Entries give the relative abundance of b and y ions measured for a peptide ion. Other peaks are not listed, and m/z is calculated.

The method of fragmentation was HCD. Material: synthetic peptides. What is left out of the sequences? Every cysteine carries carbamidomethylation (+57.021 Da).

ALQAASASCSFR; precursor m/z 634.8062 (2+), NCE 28
1084.4840	23 y10
956.4254	100 y9
885.3883	91 y8
814.3512	97 y7
727.3192	40 y6
656.2820	45 y5
613.3304	2 b7
569.2501	12 y4
542.7457	13 y10++
542.2933	5 b6
455.2613	17 b5
443.1978	2 y8++
409.2194	7 y3
384.2242	26 b4
322.1874	5 y2
313.1870	43 b3
185.1284	21 b2
175.1190	5 y1

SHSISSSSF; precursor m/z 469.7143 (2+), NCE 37
686.3104	3 b7
599.2784	4 b6
512.2463	14 b5
425.2143	12 b4
340.1503	1 y3
312.1302	42 b3
256.6268	1 b5++
253.1183	30 y2
225.0982	77 b2
166.0863	100 y1

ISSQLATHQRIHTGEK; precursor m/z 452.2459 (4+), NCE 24
803.4265	1 y14++
759.9104	7 y13++
701.3828	1 b7
695.8811	22 y12++
686.8759	2 b12++
639.3391	17 y11++
603.8206	7 y10++
571.2834	1 y5
564.9641	100 y15+++
561.8044	1 b10++
553.9569	2 b15+++
553.2967	13 y9++
535.9534	44 y14+++
529.2980	1 b5
506.9427	3 y13+++
484.7672	2 y8++
464.2565	2 y12+++
434.2245	1 y4
426.5618	1 y11+++
420.7379	1 y7++
419.7245	1 b8++
416.2140	2 b4
402.8828	1 y10+++
369.2002	1 y9+++
201.1234	7 b2
147.1128	2 y1

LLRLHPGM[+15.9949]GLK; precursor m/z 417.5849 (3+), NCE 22
633.4195	63 b5
618.3279	31 y6
569.3317	6 y10++
552.8210	17 b10++
521.2752	5 y5
512.7897	4 y9++
496.3606	1 b4
496.2789	15 b9++
467.7682	2 b8++
394.2505	2 b7++
383.2765	1 b3
365.7398	1 b6++
317.2183	35 y3
317.2134	35 b5++
309.6676	100 y6++
260.1969	1 y2
147.1128	10 y1